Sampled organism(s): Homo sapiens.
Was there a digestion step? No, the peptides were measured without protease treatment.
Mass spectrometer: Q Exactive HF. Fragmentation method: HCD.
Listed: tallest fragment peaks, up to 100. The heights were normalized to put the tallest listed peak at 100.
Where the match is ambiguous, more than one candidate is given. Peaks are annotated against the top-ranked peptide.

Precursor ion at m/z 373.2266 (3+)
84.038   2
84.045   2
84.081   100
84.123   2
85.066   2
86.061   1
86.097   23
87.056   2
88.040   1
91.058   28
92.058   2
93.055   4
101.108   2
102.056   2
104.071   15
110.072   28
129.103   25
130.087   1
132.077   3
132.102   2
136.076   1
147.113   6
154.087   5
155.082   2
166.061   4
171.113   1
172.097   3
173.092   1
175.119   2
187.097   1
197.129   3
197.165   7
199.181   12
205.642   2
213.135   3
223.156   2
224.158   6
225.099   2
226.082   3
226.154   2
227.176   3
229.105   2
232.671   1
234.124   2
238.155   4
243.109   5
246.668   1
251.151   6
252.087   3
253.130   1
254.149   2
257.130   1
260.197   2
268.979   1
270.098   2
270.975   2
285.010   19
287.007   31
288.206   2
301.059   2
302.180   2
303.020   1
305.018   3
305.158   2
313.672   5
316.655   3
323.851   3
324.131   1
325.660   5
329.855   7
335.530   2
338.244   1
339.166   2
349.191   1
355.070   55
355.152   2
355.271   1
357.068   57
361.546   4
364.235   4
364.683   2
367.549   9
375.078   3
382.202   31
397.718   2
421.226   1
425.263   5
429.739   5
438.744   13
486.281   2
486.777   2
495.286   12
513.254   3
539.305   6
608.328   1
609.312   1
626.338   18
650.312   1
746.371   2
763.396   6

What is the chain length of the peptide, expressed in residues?
9 residues.

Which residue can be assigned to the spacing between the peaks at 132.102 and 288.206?
Measured gap 156.104 versus residue mass 156.101: a match to arginine (R).

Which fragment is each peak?
84.081 = Imm-K-NH3; 86.097 = Imm-L/I; 87.056 = Imm-N; 101.108 = a1; 110.072 = Imm-H; 132.102 = y1; 213.135 = y3^2; 238.155 = b4-NH3^2; 246.668 = b4^2; 288.206 = y2; 305.158 = y5-NH3^2; 313.672 = y5^2; 338.244 = b3-NH3; 355.271 = b3; 364.235 = internal LIH; 367.549 = p-NH3^3; 382.202 = y6^2; 425.263 = y3; 429.739 = y7-H2O^2; 438.744 = y7^2; 486.281 = y8-H2O^2; 486.777 = y8-NH3^2; 495.286 = y8^2; 539.305 = y4; 608.328 = y5-H2O; 609.312 = y5-NH3; 626.338 = y5; 746.371 = y6-NH3; 763.396 = y6

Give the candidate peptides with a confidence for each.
{"KLIHSNHRL": "near certain"}